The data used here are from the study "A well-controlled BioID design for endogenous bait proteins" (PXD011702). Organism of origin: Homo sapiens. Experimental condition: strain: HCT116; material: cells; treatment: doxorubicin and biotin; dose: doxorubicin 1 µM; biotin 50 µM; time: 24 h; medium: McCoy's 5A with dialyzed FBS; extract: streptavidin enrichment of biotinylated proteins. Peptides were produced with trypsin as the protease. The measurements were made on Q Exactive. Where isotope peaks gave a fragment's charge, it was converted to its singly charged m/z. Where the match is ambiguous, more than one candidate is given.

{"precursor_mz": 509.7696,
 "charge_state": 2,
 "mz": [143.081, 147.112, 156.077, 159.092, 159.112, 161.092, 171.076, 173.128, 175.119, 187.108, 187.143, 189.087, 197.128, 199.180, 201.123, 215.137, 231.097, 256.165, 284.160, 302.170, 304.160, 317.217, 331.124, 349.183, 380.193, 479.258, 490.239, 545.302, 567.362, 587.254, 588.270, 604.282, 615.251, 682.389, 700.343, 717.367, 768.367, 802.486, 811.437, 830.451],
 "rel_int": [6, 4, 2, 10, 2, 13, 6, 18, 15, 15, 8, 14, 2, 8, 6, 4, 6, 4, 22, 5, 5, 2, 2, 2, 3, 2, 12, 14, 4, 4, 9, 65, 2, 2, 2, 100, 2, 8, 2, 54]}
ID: STIINWER
P(correct): 99%
Molecular formula: C45H71N13O14 | Calculated mass: 1017.5243 Da | Cleavages seen: 6 of 7 | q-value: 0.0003 | Precursor neutral mass: 1017.525 Da | Specificity: one end was not made by the enzyme
Peaks accounted for:
159.092 imm W
161.092 a2
171.076 b2-H2O
175.119 y1
187.143 int TI-CO
189.087 b2
197.128 int TI-H2O
215.137 int TI
284.160 b3-H2O
302.170 b3
304.160 y2
490.239 y3
587.254 y4-NH3
604.282 y4
700.343 y5-NH3
717.367 y5
830.451 y6